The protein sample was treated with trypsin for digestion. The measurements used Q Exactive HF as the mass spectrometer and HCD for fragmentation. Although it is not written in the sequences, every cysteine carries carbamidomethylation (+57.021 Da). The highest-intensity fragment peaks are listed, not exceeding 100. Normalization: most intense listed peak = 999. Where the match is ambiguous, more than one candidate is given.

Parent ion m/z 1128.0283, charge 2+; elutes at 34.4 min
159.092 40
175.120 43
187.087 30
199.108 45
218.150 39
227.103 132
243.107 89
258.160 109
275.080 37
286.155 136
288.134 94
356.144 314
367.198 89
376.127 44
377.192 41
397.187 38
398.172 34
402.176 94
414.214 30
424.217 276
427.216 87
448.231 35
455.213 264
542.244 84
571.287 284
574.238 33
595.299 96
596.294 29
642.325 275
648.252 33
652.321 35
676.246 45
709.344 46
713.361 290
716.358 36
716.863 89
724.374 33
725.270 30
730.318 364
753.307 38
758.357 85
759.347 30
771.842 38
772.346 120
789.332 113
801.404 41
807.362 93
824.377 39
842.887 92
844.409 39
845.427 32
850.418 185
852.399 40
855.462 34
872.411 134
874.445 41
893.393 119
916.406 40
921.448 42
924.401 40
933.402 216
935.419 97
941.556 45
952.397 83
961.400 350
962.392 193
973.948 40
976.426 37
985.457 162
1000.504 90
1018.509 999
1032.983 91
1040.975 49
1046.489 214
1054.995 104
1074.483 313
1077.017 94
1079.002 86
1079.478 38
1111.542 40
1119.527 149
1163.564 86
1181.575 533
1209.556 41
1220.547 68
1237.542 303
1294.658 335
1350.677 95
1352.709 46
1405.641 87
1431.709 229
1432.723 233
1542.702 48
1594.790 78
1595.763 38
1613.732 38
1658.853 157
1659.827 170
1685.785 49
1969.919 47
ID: VWTNCYHLYPAHAAFGGYK (secure, 99%)
Modifications: only the fixed ones
Chemical formula: C107H143N27O26S
Share of listed intensity explained: 60%
Cleavages seen: 14 of 18
Observed mass: 2254.042 Da
Ion assignments: {"y10": 1018.509, "y11": 1181.575, "b7": 961.400, "y12": 1294.658, "b8": 1074.483, "b9": 1237.542, "y7": 713.361, "y5": 571.287, "y4": 424.217, "y6": 642.325, "y13 isotope": 1432.723, "y13": 1431.709, "a7": 933.402, "a8": 1046.489, "y8": 850.418, "y17(2+)": 985.457, "precursor-NH3(2+)": 1119.527, "b2": 286.155, "a2": 258.160, "b18(2+)": 1054.995, "int PAHAAF": 595.299, "int WTN": 402.176, "int WT": 288.134, "b13(2+)": 807.362, "b14(2+)": 842.887, "y3": 367.198, "b11": 1405.641, "y14": 1594.790, "b12": 1542.702, "y17": 1969.919, "int TNC": 376.127, "y9": 921.448, "int PAHA": 377.192, "a9": 1209.556, "W immonium": 159.092, "b15(2+)": 916.406, "b13": 1613.732, "b12(2+)": 771.842, "int NC": 275.080, "y13(2+)": 716.358, "int PAHAA": 448.231, "int YHL": 414.214}